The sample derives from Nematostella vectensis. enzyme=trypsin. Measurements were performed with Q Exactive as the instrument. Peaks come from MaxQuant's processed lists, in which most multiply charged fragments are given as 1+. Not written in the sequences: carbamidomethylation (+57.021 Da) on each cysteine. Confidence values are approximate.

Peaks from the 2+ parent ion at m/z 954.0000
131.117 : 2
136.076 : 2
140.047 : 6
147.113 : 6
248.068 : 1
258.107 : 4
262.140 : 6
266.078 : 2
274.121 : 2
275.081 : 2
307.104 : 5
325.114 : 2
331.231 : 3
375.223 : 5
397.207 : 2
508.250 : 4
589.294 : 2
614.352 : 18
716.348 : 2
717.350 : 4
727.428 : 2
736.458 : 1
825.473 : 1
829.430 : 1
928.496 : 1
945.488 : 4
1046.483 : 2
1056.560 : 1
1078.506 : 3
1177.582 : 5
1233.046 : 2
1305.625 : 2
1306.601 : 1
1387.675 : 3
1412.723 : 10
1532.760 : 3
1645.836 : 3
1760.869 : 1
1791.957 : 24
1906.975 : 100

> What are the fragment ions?
| m/z | ion |
|---|---|
| 136.076 | Imm-Y |
| 147.113 | y1 |
| 262.140 | y2 |
| 375.223 | y3 |
| 589.294 | b11++ |
| 717.350 | b13++ |
| 945.488 | parent-NH3++ |
| 1078.506 | b10 |
| 1177.582 | b11 |
| 1305.625 | b12 |
| 1532.760 | b14 |
| 1645.836 | b15 |
| 1760.869 | b16 |
| 1791.957 | y16 |
| 1906.975 | parent |

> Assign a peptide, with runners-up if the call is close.
DTRPTSGVTYVQQVIDK
P(correct): 99%

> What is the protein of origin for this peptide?
2,3-bisphosphoglycerate-independent phosphoglycerate mutase (NEMVEDRAFT_v1g183697, A7RZB7), residues 158 to 174.